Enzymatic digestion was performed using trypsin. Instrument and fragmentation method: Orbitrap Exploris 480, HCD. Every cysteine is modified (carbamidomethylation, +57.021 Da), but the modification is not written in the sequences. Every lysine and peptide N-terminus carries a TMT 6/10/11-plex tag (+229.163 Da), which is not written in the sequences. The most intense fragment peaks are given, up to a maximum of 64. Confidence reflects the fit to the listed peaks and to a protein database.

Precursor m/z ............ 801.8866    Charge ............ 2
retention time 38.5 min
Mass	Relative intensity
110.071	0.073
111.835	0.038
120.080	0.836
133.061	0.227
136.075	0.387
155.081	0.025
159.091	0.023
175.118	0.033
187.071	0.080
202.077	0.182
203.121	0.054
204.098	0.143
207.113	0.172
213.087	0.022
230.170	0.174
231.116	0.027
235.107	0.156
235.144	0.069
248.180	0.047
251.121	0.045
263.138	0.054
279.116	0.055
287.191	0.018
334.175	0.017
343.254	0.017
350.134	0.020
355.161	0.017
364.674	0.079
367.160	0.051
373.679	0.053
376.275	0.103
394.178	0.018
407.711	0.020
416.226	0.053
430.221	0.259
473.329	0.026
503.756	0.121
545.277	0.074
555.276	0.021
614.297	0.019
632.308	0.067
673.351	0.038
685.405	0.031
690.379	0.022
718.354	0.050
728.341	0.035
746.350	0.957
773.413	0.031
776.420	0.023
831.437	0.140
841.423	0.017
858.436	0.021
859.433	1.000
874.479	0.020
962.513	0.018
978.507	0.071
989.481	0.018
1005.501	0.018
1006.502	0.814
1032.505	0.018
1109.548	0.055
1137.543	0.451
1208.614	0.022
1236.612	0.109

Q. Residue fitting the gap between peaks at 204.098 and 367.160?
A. The residue matching the gap of 163.062 is tyrosine (Y), residue mass 163.063.

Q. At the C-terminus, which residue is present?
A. The residue is asparagine (N).

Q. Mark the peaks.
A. y1 at 133.061, y2 at 204.098, y3 at 367.160, b1 at 287.191, b3 at 545.277, b4 at 632.308, b5 at 746.350, b6 at 859.433, b7 at 1006.502, b8 at 1137.543, b9 at 1236.612, y2-NH3 at 187.071, y3-NH3 at 350.134, b4-H2O at 614.297, b5-H2O at 728.341, b6-H2O at 841.423, b7-NH3 at 989.481, a5 at 718.354, a6 at 831.437, a7 at 978.507, a8 at 1109.548, a9 at 1208.614, MV-CO internal at 203.121, YA-CO internal at 207.113, MV internal at 231.116, YA internal at 235.107, VY-CO internal at 235.144, FM-CO internal at 251.121, VY internal at 263.138, FM internal at 279.116, VYA internal at 334.175, MVY internal at 394.178, immonium F at 120.080, immonium Y at 136.075, intact tag at 230.170

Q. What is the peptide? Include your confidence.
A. GEESNIFMVYAN
Posterior probability: 99%

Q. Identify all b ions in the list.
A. b1, b3, b4, b5, b6, b7, b8 and b9.

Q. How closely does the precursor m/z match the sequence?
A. The mass error is -0.7 ppm, as the calculated m/z is 801.8872.

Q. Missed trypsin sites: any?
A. None were missed.